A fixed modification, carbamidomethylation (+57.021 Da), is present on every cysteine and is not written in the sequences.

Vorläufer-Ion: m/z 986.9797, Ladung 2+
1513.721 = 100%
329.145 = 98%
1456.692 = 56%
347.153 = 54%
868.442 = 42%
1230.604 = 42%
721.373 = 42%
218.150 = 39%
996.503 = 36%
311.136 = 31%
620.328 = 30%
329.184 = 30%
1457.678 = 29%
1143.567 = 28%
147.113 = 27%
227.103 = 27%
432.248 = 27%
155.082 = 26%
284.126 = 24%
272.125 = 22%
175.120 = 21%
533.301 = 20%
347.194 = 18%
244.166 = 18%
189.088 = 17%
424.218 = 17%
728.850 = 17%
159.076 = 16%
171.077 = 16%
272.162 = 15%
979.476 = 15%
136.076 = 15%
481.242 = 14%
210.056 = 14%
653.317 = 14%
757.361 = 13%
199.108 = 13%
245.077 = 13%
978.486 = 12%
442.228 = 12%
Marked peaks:
* 147.113 = y(1)
* 218.150 = y(2)
* 347.194 = y(3)
* 533.301 = y(5)
* 620.328 = y(6)
* 721.373 = y(7)
* 868.442 = y(8)
* 996.503 = y(9)
* 1143.567 = y(10)
* 1230.604 = y(11)
* 1456.692 = y(13)
* 728.850 = y(13)++
* 1513.721 = y(14)
* 757.361 = y(14)++
* 189.088 = b(2)
* 347.153 = b(4)
* 329.184 = y(3)-H2O
* 978.486 = y(9)-H2O
* 979.476 = y(9)-NH3
* 171.077 = b(2)-H2O
* 272.125 = b(3)-H2O
* 329.145 = b(4)-H2O
* 442.228 = b(5)-H2O
* 155.082 = internal-GP
* 159.076 = internal-TG
* 199.108 = internal-PE-CO
* 227.103 = internal-PE
* 272.162 = internal-TGI
* 284.126 = internal-GPE
Candidate: STTGIGPESFQFTSSVEAK
Match confidence: confident
PTMs: none
Chemical formula: C86H133N21O32
Calculated mass: 1971.9426 Da
Share of listed intensity explained: 81%
Backbone bonds with an ion: 14 of 18
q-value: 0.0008
Source protein: alpha-1,2-Mannosidase (mans-1, P90787)
Protein's organism: Caenorhabditis elegans

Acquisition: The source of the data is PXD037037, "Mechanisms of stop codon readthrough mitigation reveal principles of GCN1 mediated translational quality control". The study covers Caenorhabditis elegans and Homo sapiens. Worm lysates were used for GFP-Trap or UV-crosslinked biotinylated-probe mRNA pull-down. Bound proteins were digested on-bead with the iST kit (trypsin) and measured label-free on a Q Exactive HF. The proteins underwent trypsin digestion. The mass spectrometer used was Q Exactive HF, with HCD as the fragmentation method.